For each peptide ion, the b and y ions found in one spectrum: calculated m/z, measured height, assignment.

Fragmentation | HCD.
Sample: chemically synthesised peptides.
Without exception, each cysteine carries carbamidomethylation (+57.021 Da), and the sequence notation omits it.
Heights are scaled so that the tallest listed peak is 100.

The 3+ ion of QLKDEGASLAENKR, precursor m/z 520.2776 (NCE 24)
[617.337, 100] <y5>
[659.341, 81] <y12^2>
[546.299, 52] <y4>
[595.294, 38] <y11^2>
[409.230, 30] <y7^2>
[309.172, 29] <y5^2>
[365.714, 25] <y6^2>
[829.405, 17] <b8>
[730.421, 17] <y6>
[417.257, 16] <y3>
[537.781, 13] <y10^2>
[817.453, 12] <y7>
[415.206, 12] <b8^2>
[473.259, 12] <y9^2>
[242.150, 10] <b2>
[715.884, 9] <y13^2>
[209.132, 9] <y3^2>
[471.748, 8] <b9^2>
[175.119, 7] <y1>
[742.373, 7] <b7>
[507.267, 5] <b10^2>
[303.214, 4] <y2>
[273.653, 3] <y4^2>
[444.749, 3] <y8^2>
[692.857, 3] <b13^2>
[485.272, 3] <b4>
[942.489, 3] <b9>
[614.314, 2] <b5>

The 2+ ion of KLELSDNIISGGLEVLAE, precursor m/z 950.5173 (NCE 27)
[735.396, 100] <b14^2>
[784.930, 58] <b15^2>
[1026.583, 46] <b9>
[219.098, 28] <y2>
[670.875, 27] <b13^2>
[913.499, 26] <b8>
[614.333, 24] <b12^2>
[332.182, 24] <y3>
[841.472, 15] <b16^2>
[148.060, 14] <y1>
[1113.615, 13] <b10>
[1227.658, 12] <b12>
[484.313, 11] <b4>
[431.250, 10] <y4>
[874.452, 9] <y9>
[876.991, 8] <b17^2>
[371.229, 8] <b3>
[1469.785, 6] <b14>
[686.372, 5] <b6>
[1340.742, 5] <b13>
[800.415, 5] <b7>
[1170.636, 4] <b11>
[571.345, 4] <b5>
[987.536, 4] <y10>
[560.293, 3] <y5>
[242.186, 3] <b2>
[787.420, 3] <y8>
[513.795, 2] <b9^2>
[1568.853, 2] <b15>
[585.822, 1] <b11^2>
[673.377, 1] <y6>

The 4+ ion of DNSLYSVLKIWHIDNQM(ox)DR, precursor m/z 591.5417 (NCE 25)
[645.324, 100] <y15^3>
[712.030, 79] <y17^3>
[683.019, 29] <y16^3>
[230.077, 25] <b2>
[590.970, 13] <y14^3>
[885.951, 11] <y14^2>
[967.483, 8] <y15^2>
[794.310, 7] <y6>
[842.435, 6] <y13^2>
[317.109, 5] <b3>
[736.359, 4] <y11^2>
[672.312, 4] <y10^2>
[842.938, 4] <b14^2>
[792.901, 4] <y12^2>
[175.119, 4] <y1>
[561.959, 3] <y13^3>
[679.283, 3] <y5>
[491.242, 3] <y11^3>
[615.770, 3] <y9^2>
[522.730, 2] <y8^2>
[528.937, 2] <y12^3>
[750.044, 2] <y18^3>
[454.201, 2] <y7^2>
[785.425, 2] <b13^2>
[907.394, 2] <y7>
[562.295, 2] <b14^3>

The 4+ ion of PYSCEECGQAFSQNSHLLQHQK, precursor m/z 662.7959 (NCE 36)
[660.344, 100] <y11^2>
[769.397, 94] <y13^2>
[637.229, 92] <b5>
[733.879, 88] <y12^2>
[766.271, 78] <b6>
[147.113, 64] <y1>
[412.230, 64] <y3>
[261.123, 30] <b2>
[653.373, 29] <y5>
[348.155, 27] <b3>
[1104.591, 20] <y9>
[275.171, 19] <y2>
[508.186, 19] <b4>